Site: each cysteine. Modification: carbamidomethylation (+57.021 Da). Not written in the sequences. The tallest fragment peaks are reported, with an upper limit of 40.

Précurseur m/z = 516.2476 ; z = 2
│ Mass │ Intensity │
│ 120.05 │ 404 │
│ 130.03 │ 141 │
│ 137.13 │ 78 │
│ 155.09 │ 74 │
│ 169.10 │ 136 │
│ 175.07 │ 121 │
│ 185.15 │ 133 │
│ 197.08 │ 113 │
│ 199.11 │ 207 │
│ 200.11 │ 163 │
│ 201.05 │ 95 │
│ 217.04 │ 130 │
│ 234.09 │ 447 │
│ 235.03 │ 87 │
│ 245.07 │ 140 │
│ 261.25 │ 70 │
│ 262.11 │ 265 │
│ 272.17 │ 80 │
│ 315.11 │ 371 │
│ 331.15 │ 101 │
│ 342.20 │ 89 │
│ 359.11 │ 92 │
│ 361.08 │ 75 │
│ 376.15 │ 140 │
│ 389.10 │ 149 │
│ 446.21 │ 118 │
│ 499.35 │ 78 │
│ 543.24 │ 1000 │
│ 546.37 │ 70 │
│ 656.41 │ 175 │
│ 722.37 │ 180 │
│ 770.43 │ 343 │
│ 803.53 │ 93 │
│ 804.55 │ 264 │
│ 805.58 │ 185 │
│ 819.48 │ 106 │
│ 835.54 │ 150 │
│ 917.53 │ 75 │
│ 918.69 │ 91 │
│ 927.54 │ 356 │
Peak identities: imm F 120.05 | y1-H2O+ 137.13 | y1+ 155.09 | a2+ 234.09 | b2-NH3+ 245.07 | b2+ 262.11 | y4++ 272.17 | y2+ 315.11 | b3-NH3+ 359.11 | b3+ 376.15 | y3+ 446.21 | y4+ 543.24 | y5+ 656.41 | y6+ 770.43 | y7+ 917.53
ID: NFNLPMCK[Label:13C(6)15N(2)]
Posterior probability: 0.99
Formula: C38[13C]6H70N10[15N]2O12S2
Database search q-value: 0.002
Protein's organism: Homo sapiens
Observed mass: 1030.481 Da
Residues whose order the peaks leave open: none

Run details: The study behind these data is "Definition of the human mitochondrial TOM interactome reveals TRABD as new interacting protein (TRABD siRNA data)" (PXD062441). organism=Homo sapiens. Conditions of this sample: strain: HEK293 Flp-In T-REx; material: whole cell lysate; medium: SILAC DMEM high glucose with 10% dialyzed FBS; time: 72 h after siRNA transfection; silac mix: TRABD siRNA versus non-targeting siRNA. Digestion was done with trypsin. The mass spectrometer used was Orbitrap Ascend, with HCD as the fragmentation method. MS2 resolution: low (0.5 m/z tolerance).